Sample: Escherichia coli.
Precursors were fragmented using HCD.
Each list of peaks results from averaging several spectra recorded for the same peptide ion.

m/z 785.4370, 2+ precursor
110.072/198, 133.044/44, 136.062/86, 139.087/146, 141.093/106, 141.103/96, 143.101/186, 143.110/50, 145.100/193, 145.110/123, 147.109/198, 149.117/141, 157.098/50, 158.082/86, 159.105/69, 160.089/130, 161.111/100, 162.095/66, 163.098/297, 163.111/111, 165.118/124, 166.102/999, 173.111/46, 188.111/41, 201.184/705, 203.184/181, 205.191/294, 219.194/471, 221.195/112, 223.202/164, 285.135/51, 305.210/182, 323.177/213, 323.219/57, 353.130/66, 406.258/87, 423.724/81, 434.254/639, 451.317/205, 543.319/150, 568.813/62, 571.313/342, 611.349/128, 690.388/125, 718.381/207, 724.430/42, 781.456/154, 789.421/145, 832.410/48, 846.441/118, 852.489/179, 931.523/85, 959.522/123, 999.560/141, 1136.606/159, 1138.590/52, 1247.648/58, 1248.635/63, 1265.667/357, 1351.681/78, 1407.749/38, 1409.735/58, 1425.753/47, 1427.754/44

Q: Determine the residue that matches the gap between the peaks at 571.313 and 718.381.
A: A difference of 147.068 is observed; it matches phenylalanine (F), residue mass 147.068.

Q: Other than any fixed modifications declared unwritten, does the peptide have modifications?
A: Yes, this peptide has an iTRAQ 8-plex tag on the N-terminus, carbamidomethylation on C7 and an iTRAQ 8-plex tag on K8.

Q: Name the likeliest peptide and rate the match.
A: (+304.21)-EHFAGLC(+57.02)K(+304.21) 99%

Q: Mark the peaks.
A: 110.07 = immonium H, 133.04 = immonium C(cam), 305.21 = intact tag, 406.26 = a1, 423.72 = b5++, 434.25 = b1, 451.32 = y1, 543.32 = a2, 568.81 = y7++, 571.31 = b2, 611.35 = y2, 690.39 = a3, 718.38 = b3, 724.43 = y3, 781.46 = y4, 789.42 = b4, 846.44 = b5, 852.49 = y5, 931.52 = a6, 959.52 = b6, 999.56 = y6, 1136.61 = y7

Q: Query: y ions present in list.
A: y1, y2, y3, y4, y5, y6 and y7.

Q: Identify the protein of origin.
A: Histidine--tRNA ligase (hisS, P60906), residues 235 to 242.